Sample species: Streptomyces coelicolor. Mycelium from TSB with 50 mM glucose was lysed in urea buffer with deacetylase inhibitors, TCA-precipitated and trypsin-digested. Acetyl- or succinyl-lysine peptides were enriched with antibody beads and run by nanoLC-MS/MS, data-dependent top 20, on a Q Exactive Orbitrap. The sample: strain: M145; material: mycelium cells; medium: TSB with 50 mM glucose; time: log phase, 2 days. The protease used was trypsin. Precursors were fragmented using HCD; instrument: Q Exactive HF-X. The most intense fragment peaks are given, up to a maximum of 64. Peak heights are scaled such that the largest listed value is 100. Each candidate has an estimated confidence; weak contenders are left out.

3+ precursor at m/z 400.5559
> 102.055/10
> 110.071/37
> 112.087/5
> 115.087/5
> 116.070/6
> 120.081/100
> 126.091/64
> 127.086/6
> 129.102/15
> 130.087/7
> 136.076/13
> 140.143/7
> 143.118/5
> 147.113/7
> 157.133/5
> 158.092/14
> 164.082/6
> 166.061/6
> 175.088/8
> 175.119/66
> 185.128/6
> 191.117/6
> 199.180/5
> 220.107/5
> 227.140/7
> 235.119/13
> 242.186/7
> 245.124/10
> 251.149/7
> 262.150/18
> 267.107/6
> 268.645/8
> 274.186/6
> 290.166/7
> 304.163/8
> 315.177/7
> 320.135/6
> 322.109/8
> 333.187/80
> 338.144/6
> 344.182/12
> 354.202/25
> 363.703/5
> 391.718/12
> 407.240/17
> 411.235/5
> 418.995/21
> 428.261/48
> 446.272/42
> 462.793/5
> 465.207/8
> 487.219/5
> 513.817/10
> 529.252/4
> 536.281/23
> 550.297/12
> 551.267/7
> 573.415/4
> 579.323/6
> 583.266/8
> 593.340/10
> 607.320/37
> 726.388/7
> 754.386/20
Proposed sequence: K[Acetyl]VHEAFLASR - 99%
Modifications: acetylation on K1 | Bond coverage: 7 of 9 | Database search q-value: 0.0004 | Protein: Chorismate dehydratase (mqnA, Q9L0T8) | Taxon: Streptomyces coelicolor | Precursor neutral mass: 1198.646 Da
Matched peaks: y1 = 175.119, y2 = 262.150, y3 = 333.187, y4 = 446.272, y5 = 593.340, b3 = 407.240, b4 = 536.281, b4²⁺ = 268.645, b5 = 607.320, b5²⁺ = 304.163, b6 = 754.386, y1-NH3 = 158.092, y2-NH3 = 245.124, y3-H2O = 315.177, y4-H2O = 428.261, a1 = 143.118, a2 = 242.186, a5 = 579.323, a6 = 726.388, int LA-CO = 157.133, int LA = 185.128, int HE = 267.107, int HEA-H2O = 320.135, int HEA = 338.144, Imm-E = 102.055, Imm-H = 110.071, Imm-R-NH3 = 112.087, Imm-F = 120.081, Imm-K(ac)-NH3 = 126.091